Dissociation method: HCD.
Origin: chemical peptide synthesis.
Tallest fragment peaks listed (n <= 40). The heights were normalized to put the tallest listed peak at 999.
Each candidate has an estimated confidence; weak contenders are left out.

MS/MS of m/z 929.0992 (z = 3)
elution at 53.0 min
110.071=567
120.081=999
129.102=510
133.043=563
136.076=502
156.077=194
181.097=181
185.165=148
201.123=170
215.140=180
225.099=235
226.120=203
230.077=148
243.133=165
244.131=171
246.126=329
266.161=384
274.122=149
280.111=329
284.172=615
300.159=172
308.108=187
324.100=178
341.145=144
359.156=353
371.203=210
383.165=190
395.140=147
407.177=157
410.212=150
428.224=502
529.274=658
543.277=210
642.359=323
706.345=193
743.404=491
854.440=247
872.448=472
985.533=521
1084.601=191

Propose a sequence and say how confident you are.
DKDLAYC[Carbamidomethyl]LNDGEC[Carbamidomethyl]FVIETLTGSHK
Chance of being right: 99%
Lower-ranked matches: none

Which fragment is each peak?
120.081 immonium F | 529.274 y_5 | 284.172 y_2 | 110.071 immonium H | 133.043 immonium C(cam) | 985.533 y_9 | 129.102 y_1-H2O | 428.224 y_4 | 136.076 immonium Y | 743.404 y_7 | 872.448 y_8 | 266.161 y_2-H2O | 359.156 b_3 | 246.126 int(C[Carbamidomethyl]L-CO) | 280.111 int(C[Carbamidomethyl]F-CO) | 642.359 y_6 | 854.440 y_8-H2O | 225.099 int(SH) | 543.277 b_5 | 371.203 y_3 | 226.120 b_2-H2O | 706.345 b_6 | 1084.601 y_10 | 383.165 int(TGSH) | 308.108 int(C[Carbamidomethyl]F) | 215.140 int(TL) | 324.100 int(YC[Carbamidomethyl]) | 244.131 b_2 | 243.133 int(IE) | 407.177 int(C[Carbamidomethyl]FV) | 410.212 y_4-H2O | 274.122 int(C[Carbamidomethyl]L) | 230.077 int(ND) | 395.140 int(AYC[Carbamidomethyl]) | 341.145 b_3-H2O